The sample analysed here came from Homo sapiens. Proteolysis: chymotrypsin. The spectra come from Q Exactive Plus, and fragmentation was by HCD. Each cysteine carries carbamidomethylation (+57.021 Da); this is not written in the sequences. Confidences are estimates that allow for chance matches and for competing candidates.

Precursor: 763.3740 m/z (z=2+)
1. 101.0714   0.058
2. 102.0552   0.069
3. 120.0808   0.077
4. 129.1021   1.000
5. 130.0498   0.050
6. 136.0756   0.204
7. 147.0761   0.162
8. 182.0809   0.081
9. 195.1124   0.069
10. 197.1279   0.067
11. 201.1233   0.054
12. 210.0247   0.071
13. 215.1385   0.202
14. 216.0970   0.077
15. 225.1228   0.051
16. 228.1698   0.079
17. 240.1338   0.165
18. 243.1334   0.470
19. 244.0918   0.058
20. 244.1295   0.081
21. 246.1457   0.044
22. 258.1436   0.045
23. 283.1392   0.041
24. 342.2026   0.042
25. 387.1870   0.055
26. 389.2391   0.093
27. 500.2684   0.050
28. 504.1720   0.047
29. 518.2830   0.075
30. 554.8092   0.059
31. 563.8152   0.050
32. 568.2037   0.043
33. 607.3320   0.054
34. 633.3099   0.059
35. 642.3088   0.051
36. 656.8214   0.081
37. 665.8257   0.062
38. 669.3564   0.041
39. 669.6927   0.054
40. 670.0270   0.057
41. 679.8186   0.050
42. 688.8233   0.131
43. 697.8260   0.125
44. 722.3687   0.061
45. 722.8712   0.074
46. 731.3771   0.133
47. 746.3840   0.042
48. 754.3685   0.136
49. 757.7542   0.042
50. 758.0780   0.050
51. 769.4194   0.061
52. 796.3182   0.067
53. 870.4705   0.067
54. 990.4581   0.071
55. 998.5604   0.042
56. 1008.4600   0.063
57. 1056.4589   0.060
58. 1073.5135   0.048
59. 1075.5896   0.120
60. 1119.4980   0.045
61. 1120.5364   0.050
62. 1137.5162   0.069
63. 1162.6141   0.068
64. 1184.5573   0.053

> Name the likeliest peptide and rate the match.
- ELVKM[+15.9949]EFDEKEL (99%)

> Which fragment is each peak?
102.0552: a1, 120.0808: Imm-F, 215.1385: a2, 225.1228: b2-H2O, 243.1334: b2, 342.2026: b3, 387.1870: int(EKE), 389.2391: y3, 500.2684: y4-H2O, 518.2830: y4, 633.3099: y5, 642.3088: y10 2+, 688.8233: b11-H2O 2+, 697.8260: b11 2+, 731.3771: parent-CH4SO 2+, 746.3840: b6, 754.3685: parent-H2O 2+, 990.4581: b8-H2O, 1008.4600: b8, 1056.4589: y8, 1073.5135: b9-CH4SO, 1119.4980: b9-H2O, 1137.5162: b9, 1184.5573: y9

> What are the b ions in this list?
b2, b3, b6, b8, b9 and b11.

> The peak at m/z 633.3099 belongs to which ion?
At m/z 633.3099: y5, corresponding to the last 5 residues (DEKEL), charge 1+.

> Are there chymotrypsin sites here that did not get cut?
Yes, 2; the enzyme did not cut after L2 and F7.